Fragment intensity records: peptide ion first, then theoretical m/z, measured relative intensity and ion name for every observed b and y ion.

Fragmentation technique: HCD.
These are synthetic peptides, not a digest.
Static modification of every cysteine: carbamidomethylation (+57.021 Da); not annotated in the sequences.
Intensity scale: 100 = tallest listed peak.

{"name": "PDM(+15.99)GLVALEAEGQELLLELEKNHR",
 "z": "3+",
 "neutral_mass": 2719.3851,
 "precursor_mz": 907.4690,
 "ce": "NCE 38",
 "mass_to_charge": [175.119,213.087,312.178,360.122,398.725,417.144,426.221,463.246,519.788,530.228,554.316,629.296,683.358,700.333,796.442,813.417,925.485,942.460,1013.497,1038.569,1046.555,1142.540,1151.653,1264.737,1521.838,1569.746,1578.860],
 "y": [60,25,24,21,8,9,27,9,7,24,50,38,47,38,74,33,83,32,16,100,6,9,60,30,6,7,11],
 "label": ["y1","b2","y2","b3","y6^2","b4","y3","y7^2","y8^2","b5","y4","b6","y5","b7","y6","b8","y7","b9","b10","y8","y18^2","b11","y9","y10","y12","b15","y13"]}

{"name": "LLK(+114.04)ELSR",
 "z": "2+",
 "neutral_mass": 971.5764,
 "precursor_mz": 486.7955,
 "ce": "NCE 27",
 "mass_to_charge": [175.119,227.175,262.151,356.224,373.711,375.235,430.253,469.313,504.278,598.356,711.440,746.416,798.472,859.500],
 "y": [11,17,30,18,30,28,49,15,40,9,5,100,3,24],
 "label": ["y1","b2","y2","b5^2","y5^2","y3","y6^2","b3","y4","b4","b5","y5","b6","y6"]}

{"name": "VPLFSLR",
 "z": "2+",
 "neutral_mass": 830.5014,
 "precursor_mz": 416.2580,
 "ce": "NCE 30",
 "mass_to_charge": [175.119,197.128,288.203,310.213,366.724,375.235,522.303,635.388,732.440],
 "y": [8,11,2,1,86,17,100,79,39],
 "label": ["y1","b2","y2","b3","y6^2","y3","y4","y5","y6"]}

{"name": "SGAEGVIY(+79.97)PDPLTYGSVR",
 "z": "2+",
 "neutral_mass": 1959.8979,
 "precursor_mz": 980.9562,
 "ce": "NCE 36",
 "mass_to_charge": [145.061,175.119,216.098,345.140,402.162,418.241,501.230,581.304,682.352,892.489,1007.516,1104.568,1347.598,1460.682],
 "y": [4,6,6,3,7,5,7,5,7,100,3,36,6,6],
 "label": ["b2","y1","b3","b4","b5","y4","b6","y5","y6","y8","y9","y10","y11","y12"]}

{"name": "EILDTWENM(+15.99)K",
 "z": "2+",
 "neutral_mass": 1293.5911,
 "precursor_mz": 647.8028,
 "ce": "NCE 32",
 "mass_to_charge": [147.113,243.134,294.148,356.218,362.160,408.191,412.684,471.245,526.740,537.234,572.293,723.313,824.361,939.388,1052.472,1165.556],
 "y": [9,88,23,4,3,64,10,4,3,58,1,67,73,100,75,2],
 "label": ["y1","b2","y2","b3","y5^2","y3","y6^2","b4","y8^2","y4","b5","y5","y6","y7","y8","y9"]}

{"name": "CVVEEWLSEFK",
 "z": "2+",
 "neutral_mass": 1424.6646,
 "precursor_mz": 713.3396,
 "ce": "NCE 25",
 "mass_to_charge": [147.113,260.106,294.181,359.175,423.224,488.217,510.256,583.790,617.260,623.340,803.339,809.419,916.423,938.462,1003.455,1067.504,1166.573,1265.641],
 "y": [15,72,10,27,5,9,21,2,7,10,5,20,6,26,2,54,100,3],
 "label": ["y1","b2","y2","b3","y3","b4","y4","y9^2","b5","y5","b6","y6","b7","y7","b8","y8","y9","y10"]}

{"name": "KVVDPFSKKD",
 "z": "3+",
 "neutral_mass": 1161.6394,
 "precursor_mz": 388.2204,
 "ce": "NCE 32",
 "mass_to_charge": [134.045,228.171,262.140,312.671,327.239,361.198,390.235,418.711,442.266,477.267,539.319,624.335,721.388,836.415],
 "y": [10,10,100,2,24,95,32,10,88,98,15,78,49,15],
 "label": ["y1","b2","y2","y5^2","b3","y6^2","y3","y7^2","b4","y4","b5","y5","y6","y7"]}

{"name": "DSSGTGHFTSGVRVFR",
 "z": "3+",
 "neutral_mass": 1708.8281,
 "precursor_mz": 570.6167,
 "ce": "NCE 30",
 "mass_to_charge": [175.119,203.066,347.120,367.227,410.743,421.256,448.167,461.267,534.801,603.331,631.841,642.248,682.365,710.876,754.392,768.365,797.908],
 "y": [6,20,3,2,4,2,3,18,50,44,100,5,42,92,97,2,4],
 "label": ["y1","b2","b4","y6^2","y7^2","y3","b5","y8^2","y9^2","y10^2","y11^2","b7","y12^2","y13^2","y14^2","b15^2","y15^2"]}

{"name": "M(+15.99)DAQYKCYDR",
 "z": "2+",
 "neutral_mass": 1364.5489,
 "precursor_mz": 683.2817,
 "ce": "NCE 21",
 "mass_to_charge": [175.119,263.070,290.146,334.107,453.209,462.165,516.732,552.251,609.764,613.240,625.229,741.335,753.324,904.398,1032.457,1076.418,1103.494,1191.445],
 "y": [31,16,5,15,6,17,4,100,5,29,15,19,6,26,13,2,6,23],
 "label": ["y1","b2","y2","b3","y3","b4","y7^2","y8^2","y9^2","y4","b5","y5","b6","y6","y7","b8","y8","b9"]}

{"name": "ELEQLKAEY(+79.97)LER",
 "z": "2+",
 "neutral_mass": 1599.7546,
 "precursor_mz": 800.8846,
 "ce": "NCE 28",
 "mass_to_charge": [175.119,243.134,304.162,372.177,417.246,494.729,500.235,551.271,613.319,615.300,660.275,679.821,736.363,789.318,812.451,860.355,941.494,988.450,1101.534,1184.523,1229.593,1358.635,1426.650],
 "y": [18,10,4,8,7,4,21,6,17,16,13,30,22,24,6,100,5,69,33,3,5,6,2],
 "label": ["y1","b2","y2","b3","y3","y7^2","b4","y8^2","b5","y9^2","y4","y10^2","y11^2","y5","b7","y6","b8","y7","y8","b9","y9","y10","b11"]}